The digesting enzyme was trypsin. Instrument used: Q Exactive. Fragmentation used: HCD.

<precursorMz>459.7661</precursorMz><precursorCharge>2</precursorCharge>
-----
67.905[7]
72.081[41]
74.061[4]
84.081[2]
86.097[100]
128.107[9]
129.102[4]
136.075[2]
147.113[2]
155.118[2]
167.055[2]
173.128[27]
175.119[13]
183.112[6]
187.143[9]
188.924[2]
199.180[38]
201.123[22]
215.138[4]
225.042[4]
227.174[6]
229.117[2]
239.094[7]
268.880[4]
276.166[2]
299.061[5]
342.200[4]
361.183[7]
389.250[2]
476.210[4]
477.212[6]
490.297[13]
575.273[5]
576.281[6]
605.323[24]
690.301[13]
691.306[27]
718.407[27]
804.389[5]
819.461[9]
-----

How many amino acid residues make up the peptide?
The peptide is 8 residues long.

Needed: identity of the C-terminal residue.
R, that is, arginine.

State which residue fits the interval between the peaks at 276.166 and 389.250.
Spacing 113.084 -> leucine or isoleucine (L/I), residue mass 113.084.

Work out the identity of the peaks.
175.119: y(1)
276.166: y(2)
389.250: y(3)
490.297: y(4)
605.323: y(5)
718.407: y(6)
819.461: y(7)
201.123: b(2)
183.112: b(2)-H2O
173.128: a(2)
187.143: internal TI-CO
215.138: internal TI
229.117: internal ID
72.081: imm V
74.061: imm T
86.097: imm L/I

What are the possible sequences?
VTIDTITR, high, 99%
Likely also present: LLDVDADR, charge 2, m/z 458.74; its peaks: b(2) 227.174, b(3) 342.200, y(3) 361.183, y(4) 476.210, y(5) 575.273, y(6) 690.301